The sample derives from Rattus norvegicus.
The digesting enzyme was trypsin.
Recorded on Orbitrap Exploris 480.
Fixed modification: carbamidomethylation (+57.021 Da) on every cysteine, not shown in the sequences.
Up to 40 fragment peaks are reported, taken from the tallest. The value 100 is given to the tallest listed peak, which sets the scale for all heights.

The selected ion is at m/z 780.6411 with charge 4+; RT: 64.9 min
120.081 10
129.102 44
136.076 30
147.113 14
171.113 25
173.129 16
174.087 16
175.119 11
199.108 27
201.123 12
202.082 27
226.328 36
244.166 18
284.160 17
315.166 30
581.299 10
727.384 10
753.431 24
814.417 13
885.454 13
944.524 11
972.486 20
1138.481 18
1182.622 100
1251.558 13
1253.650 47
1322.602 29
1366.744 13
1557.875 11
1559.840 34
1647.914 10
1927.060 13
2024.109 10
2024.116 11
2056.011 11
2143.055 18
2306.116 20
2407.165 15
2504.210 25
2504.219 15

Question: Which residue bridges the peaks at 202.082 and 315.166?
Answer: The gap amounts to 113.084; the matching residue is leucine or isoleucine (L/I) at residue mass 113.084.

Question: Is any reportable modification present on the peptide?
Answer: No, there is none to report.

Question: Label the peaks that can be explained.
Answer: Imm-Y = 136.076, int. PT-CO = 171.113, int. SL-CO = 173.129, a2 = 174.087, y1 = 175.119, int. PT = 199.108, int. SL = 201.123, b2 = 202.082, b3 = 315.166, y6 = 727.384, y8 = 885.454, y9 = 972.486, y11 = 1182.622, y12 = 1253.650, y13 = 1366.744, y19 = 2056.011, y20 = 2143.055, b22 = 2306.116, y22 = 2407.165, y23 = 2504.219

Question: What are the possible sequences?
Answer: NSLTSLPTYSSSYSQHLAPLSASTSHINR
Estimated confidence: 99%

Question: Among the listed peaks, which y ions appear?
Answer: y1, y6, y8, y9, y11, y12, y13, y19, y20, y22 and y23.

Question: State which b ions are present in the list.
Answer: b2, b3 and b22.

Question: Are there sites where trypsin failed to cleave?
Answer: Missed sites: 0.